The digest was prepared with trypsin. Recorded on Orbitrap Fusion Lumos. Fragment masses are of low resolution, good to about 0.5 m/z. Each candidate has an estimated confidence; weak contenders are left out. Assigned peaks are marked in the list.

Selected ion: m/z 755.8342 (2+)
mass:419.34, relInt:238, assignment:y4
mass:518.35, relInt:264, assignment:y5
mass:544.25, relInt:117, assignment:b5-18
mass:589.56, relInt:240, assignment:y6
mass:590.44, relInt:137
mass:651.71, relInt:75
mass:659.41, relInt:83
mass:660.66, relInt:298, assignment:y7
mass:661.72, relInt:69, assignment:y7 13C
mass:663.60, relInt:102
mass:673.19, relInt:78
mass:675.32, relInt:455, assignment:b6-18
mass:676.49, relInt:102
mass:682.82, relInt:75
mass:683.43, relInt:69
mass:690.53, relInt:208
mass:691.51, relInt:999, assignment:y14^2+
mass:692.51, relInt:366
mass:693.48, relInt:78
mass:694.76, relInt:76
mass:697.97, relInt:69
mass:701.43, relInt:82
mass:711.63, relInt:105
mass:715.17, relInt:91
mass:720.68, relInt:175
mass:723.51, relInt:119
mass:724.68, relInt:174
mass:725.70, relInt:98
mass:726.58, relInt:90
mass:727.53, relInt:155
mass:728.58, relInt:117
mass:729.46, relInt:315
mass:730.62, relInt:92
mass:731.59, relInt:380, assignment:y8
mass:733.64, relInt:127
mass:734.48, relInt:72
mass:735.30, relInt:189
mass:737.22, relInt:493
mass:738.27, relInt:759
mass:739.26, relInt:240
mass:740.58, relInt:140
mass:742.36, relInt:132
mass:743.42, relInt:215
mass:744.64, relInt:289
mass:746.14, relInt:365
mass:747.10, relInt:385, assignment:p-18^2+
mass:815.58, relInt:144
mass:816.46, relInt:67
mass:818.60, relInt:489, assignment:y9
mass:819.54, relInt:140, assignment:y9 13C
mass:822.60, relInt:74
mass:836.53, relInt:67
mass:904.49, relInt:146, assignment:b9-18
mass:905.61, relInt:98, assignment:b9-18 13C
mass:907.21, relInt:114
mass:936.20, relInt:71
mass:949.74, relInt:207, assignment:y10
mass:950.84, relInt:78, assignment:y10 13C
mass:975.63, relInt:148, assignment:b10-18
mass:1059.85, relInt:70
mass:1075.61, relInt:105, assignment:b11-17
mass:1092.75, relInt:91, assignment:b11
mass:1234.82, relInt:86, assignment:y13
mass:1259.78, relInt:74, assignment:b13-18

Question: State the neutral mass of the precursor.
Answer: (m/z − 1.00728) × 2 = 1509.654 Da.

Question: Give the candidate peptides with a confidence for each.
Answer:
1) EM[+15.9949]NGNMSAAAVNASK (prob. 95%)